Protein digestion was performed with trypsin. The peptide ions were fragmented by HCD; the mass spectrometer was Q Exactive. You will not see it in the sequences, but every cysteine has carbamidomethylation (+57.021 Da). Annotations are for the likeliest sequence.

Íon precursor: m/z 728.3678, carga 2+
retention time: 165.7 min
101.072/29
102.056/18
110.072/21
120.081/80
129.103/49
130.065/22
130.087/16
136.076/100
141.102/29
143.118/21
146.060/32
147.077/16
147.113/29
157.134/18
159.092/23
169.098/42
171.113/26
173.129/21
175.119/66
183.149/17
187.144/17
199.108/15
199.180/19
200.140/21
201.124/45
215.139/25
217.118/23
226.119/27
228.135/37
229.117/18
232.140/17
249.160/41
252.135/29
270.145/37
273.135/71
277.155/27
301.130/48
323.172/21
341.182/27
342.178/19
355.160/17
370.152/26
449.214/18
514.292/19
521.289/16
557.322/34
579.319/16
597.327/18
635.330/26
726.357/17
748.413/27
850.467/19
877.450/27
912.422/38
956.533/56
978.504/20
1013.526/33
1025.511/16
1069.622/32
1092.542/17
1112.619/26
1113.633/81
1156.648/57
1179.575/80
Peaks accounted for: 102.056 -> immonium E, 120.081 -> immonium F, 136.076 -> immonium Y, 175.119 -> y1, 232.140 -> y2, 249.160 -> a2, 277.155 -> b2, 521.289 -> y5, 635.330 -> y6, 748.413 -> y7, 877.450 -> y8, 978.504 -> y9, 1092.542 -> y10, 1179.575 -> y11
First choice: YLSNTELNAAFGR, firm, 99%
Elemental formula: C64H98N18O21
Monoisotopic mass: 1454.7154 Da
Intensity explained: 28%
Bonds covered: 9 of 12
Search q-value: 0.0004
Measured neutral mass: 1454.721 Da
Order not shown by the fragments: Y1-L2, A9-F11